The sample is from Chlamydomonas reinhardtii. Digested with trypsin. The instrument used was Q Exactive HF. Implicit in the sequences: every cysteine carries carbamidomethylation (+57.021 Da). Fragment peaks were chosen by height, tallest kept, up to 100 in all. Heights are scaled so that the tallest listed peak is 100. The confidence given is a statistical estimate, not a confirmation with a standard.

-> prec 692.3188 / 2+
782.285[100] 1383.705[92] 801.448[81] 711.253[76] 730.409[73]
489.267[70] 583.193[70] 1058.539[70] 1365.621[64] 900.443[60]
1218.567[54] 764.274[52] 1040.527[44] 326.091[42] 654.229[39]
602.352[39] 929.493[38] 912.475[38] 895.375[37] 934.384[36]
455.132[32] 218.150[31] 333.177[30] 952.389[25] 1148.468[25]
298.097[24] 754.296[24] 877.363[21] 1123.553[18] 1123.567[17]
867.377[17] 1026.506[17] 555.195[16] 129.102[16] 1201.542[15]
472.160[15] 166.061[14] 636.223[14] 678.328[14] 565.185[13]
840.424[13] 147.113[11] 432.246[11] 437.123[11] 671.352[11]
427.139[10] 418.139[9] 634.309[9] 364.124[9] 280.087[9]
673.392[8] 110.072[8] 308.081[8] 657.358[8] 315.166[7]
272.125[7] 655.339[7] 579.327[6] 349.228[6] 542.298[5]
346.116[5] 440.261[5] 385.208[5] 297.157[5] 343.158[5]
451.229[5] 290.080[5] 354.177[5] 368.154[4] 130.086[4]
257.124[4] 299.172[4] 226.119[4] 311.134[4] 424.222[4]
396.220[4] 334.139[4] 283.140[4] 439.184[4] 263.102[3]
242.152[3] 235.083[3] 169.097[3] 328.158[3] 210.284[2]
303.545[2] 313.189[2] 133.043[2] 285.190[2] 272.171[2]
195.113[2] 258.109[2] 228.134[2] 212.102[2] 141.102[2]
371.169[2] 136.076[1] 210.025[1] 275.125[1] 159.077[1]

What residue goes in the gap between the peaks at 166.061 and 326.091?
Gap: 160.030 | Match: cysteine (C) with carbamidomethylation | Residue mass: 160.031

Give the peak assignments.
147.11 [y1 +K] | 218.15 [y2 +A] | 333.18 [y3 +D] | 432.25 [y4 +V] | 489.27 [y5 +G] | 602.35 [y6 +I] | 673.39 [y7 +A] | 730.41 [y8 +G] | 801.45 [y9 +A] | 1058.54 [y11 +EQ] | 1218.57 [y12 +C] | 166.06 [b1 +(+27.99)-H] | 326.09 [b2 +C] | 455.13 [b3 +E] | 583.19 [b4 +Q] | 654.23 [b5 +A] | 711.25 [b6 +G] | 782.29 [b7 +A] | 895.38 [b8 +I] | 952.39 [b9 +G] | 129.10 [y1-H2O] | 130.09 [y1-NH3] | 315.17 [y3-H2O] | 912.48 [y10-NH3] | 1040.53 [y11-H2O] | 1201.54 [y12-NH3] | 308.08 [b2-H2O] | 437.12 [b3-H2O] | 565.19 [b4-H2O] | 636.22 [b5-H2O] | 764.27 [b7-H2O] | 877.36 [b8-H2O] | 439.18 [b8-H2O^2+] | 934.38 [b9-H2O] | 1148.47 [b11-H2O] | 298.10 [a2] | 427.14 [a3] | 555.20 [a4] | 754.30 [a7] | 867.38 [a8] | 242.15 [GAI internal] | 257.12 [QAG internal] | 258.11 [EQ internal] | 272.13 [GVD internal] | 290.08 [CE internal] | 299.17 [GAIG internal] | 313.19 [AGAI internal] | 343.16 [GVDA internal] | 385.21 [IGVD internal] | 418.14 [CEQ internal] | 110.07 [imm. H] | 133.04 [imm. C(cam)]

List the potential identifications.
  (+27.99)-HCEQAGAIGVDAK | good

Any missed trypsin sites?
Zero.